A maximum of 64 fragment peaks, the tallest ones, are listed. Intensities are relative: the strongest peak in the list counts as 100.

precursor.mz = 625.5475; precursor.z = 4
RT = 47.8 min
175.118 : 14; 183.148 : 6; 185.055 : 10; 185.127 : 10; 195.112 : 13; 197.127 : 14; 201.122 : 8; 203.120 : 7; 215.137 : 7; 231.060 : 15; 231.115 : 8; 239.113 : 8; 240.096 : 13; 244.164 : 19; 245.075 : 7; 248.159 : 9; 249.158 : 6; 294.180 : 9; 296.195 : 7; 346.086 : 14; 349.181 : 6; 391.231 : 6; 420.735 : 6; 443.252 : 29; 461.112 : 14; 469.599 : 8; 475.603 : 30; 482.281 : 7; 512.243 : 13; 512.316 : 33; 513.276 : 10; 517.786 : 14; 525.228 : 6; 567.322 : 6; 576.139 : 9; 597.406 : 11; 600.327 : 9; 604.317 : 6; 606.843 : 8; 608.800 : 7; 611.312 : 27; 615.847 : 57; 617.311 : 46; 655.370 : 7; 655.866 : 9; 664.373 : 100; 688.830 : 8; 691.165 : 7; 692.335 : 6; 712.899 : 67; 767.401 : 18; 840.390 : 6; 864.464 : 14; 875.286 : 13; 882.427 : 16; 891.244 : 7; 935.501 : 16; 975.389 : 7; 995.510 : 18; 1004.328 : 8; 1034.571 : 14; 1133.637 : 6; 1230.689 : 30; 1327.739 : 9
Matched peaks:
248.159 → y2 +TK
611.312 → y5 +PEH
864.464 → y7 +PR
935.501 → y8 +A
1034.571 → y9 +V
517.786 → y9^2
1133.637 → y10 +V
567.322 → y10^2
1230.689 → y11 +P
615.847 → y11^2
1327.739 → y12 +P
664.373 → y12^2
443.252 → y12^3
712.899 → y13^2 +P
475.603 → y13^3
185.127 → b2 +AI
875.286 → b8
1004.328 → b9 +E
606.843 → y11-H2O^2
655.370 → y12-H2O^2
655.866 → y12-NH3^2
195.112 → internal PP
197.127 → internal PV
231.060 → internal DD
239.113 → internal HT
245.075 → internal DE
294.180 → internal PPV
296.195 → internal PVV
346.086 → internal DDD
391.231 → internal PPPV
461.112 → internal DDDD
617.311 → internal PRPEH
Candidates, best first:
* AIDDDDDDEAPPPVVAPRPEHTK	0.99
PTMs: none
Calculated monoisotopic mass: 2498.1561 Da
Precursor mass error: +1.9 ppm
Explained intensity: 66%
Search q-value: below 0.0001
Species: Sparus aurata

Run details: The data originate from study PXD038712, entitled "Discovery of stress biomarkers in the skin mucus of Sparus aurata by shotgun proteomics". The sample material stems from Sparus aurata. Sample details: material: skin mucus; treatment: hypoxia. Digest: trypsin. MS instrument: Q Exactive.